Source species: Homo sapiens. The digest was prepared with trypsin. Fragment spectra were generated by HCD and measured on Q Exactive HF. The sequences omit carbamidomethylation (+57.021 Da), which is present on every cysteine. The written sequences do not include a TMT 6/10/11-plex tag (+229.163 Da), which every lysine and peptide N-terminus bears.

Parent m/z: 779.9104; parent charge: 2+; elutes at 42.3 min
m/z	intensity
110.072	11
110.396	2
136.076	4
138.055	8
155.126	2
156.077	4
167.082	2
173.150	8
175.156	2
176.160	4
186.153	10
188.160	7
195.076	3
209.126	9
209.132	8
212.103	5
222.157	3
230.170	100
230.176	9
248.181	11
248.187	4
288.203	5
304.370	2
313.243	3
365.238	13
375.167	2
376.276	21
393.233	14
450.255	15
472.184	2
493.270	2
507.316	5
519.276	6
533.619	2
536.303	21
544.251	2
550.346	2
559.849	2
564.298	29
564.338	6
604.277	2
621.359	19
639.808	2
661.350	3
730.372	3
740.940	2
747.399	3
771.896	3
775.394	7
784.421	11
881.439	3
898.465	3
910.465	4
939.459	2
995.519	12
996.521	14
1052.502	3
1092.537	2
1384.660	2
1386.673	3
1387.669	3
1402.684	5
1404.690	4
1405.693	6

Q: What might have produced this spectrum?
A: YGNPNYGGMK
Match confidence: very high

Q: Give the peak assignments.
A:
136.076 Imm-Y
230.170 tag ion
365.238 a1
375.167 internal-PNY
376.276 y1
393.233 b1
450.255 b2
507.316 y2
536.303 a3
564.298 b3
564.338 y3
621.359 y4
661.350 b4
747.399 a5
775.394 b5
784.421 y5
881.439 y6-NH3
898.465 y6
995.519 y7
996.521 y7 isotope
1052.502 b8
1092.537 y8-NH3

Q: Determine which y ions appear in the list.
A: y1, y2, y3, y4, y5, y6 and y7.

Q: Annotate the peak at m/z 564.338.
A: Assignment for m/z 564.338: y3, i.e. the last 3 residues (GMK), charge 1+.